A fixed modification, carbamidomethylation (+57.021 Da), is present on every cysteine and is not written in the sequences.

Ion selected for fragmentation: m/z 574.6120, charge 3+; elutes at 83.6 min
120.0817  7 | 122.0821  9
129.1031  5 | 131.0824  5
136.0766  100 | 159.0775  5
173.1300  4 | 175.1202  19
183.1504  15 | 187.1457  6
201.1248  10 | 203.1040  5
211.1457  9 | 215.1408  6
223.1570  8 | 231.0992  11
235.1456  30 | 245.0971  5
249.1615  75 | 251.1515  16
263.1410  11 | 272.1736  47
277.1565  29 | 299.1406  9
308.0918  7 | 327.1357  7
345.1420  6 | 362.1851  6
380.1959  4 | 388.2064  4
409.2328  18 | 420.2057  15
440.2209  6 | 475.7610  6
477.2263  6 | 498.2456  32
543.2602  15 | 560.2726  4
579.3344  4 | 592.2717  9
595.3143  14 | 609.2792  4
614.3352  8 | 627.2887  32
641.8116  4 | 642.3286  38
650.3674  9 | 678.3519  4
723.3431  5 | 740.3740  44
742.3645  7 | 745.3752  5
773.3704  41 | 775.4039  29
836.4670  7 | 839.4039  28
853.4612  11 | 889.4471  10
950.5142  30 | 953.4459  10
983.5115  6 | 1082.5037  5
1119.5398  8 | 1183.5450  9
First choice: LYYVTENPM[Oxidation]WHPR
Probability: 99%
Alternatives: none
Modifications: oxidation on M9 | Elemental formula: C80H112N20O21S | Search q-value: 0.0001 | Residues the ladder does not order: L1-Y2, P8-M9
Ions assigned: y1 = 175.12 | y2 = 272.17 | y3 = 409.23 | y4 = 595.31 | y6 = 839.40 | y6 2+ = 420.21 | y7 = 953.45 | y7 2+ = 477.23 | y8 = 1082.50 | y9 = 1183.55 | y9 2+ = 592.27 | y10 2+ = 641.81 | y11 2+ = 723.34 | b2 = 277.16 | b3 = 440.22 | y5-CH4SO = 678.35 | y6-CH4SO = 775.40 | y6-CH4SO 2+ = 388.21 | y7-CH4SO = 889.45 | y9-CH4SO = 1119.54 | y9-CH4SO 2+ = 560.27 | a2 = 249.16 | int(VT-CO) = 173.13 | int(VT) = 201.12 | int(TE-CO) = 203.10 | int(TE) = 231.10 | int(YV-CO) = 235.15 | int(PM[Oxidation]) = 245.10 | int(YV) = 263.14 | int(YY-CO) = 299.14 | int(YY) = 327.14 | int(TEN) = 345.14 | immonium Y = 136.08
Likely co-fragmented peptide: HLEYVMPIIEGHER/3 at m/z 574.96, with b2 = 251.15 | b3 = 380.20 | y4 = 498.25 | b4 = 543.26 | y5 = 627.29 | b5 = 642.33 | y6 = 740.37 | b6 = 773.37 | y7 = 853.46 | y8 = 950.51 | b8 = 983.51

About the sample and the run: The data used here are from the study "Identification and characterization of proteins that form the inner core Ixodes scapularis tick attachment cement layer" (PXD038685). Species listed for the study: Ixodes scapularis and Oryctolagus cuniculus. For digestion, trypsin was used. Spectrometer: Q Exactive HF.